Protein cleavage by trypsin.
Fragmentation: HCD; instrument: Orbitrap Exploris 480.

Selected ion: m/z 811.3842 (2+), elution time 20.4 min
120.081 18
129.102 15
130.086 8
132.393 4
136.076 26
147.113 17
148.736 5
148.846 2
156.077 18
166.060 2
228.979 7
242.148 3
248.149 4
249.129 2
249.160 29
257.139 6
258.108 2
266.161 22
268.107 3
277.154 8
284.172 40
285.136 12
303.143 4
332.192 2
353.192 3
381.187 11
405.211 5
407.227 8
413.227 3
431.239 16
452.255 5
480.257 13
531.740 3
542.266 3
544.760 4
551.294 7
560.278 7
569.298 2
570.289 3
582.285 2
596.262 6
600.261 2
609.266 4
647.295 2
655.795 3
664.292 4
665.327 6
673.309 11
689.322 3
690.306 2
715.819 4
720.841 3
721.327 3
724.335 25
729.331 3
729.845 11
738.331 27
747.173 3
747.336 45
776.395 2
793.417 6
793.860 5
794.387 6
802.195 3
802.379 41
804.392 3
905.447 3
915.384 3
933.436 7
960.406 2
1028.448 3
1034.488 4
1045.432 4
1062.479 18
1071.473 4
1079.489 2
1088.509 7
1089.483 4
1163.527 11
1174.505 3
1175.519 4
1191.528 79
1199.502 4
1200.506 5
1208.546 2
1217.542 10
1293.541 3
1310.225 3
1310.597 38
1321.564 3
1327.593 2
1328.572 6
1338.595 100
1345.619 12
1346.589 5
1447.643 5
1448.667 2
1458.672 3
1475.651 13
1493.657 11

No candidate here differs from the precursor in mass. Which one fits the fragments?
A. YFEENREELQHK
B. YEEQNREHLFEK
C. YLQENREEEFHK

C.

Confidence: 0.99
Peaks accounted for: 1338.595 b10 | 1191.528 b9 | 802.379 precursor-H2O^2+ | 284.172 y2 | 1310.597 a10 | 249.160 a2 | 738.331 b11^2+ | 136.076 imm Y | 266.161 y2-H2O | 1062.479 b8 | 120.081 imm F | 147.113 y1 | 431.239 y3 | 129.102 y1-H2O | 1475.651 b11 | 1345.619 y10 | 285.136 internal FH | 673.309 y10^2+ | 729.845 y11^2+ | 1163.527 a9 | 1217.542 y9 | 277.154 b2 | 130.086 y1-NH3 | 933.436 b7 | 1088.509 y8 | 560.278 y4 | 1328.572 y10-NH3 | 596.262 b9^2+ | 257.139 internal FH-CO | 1200.506 y9-NH3 | 405.211 b3 | 664.292 y10-H2O^2+ | 1034.488 a8 | 544.760 y8^2+ | 1071.473 y8-NH3 | 1174.505 b9-NH3 | 804.392 b6 | 729.331 b11-H2O^2+ | 531.740 b8^2+ | 721.327 y11-NH3^2+ | 1458.672 y11 | 1321.564 b10-NH3 | 720.841 y11-H2O^2+ | 413.227 y3-H2O | 242.148 internal LQ | 689.322 y5 | 542.266 y4-H2O | 905.447 a7 | 1327.593 y10-H2O | 258.108 internal QE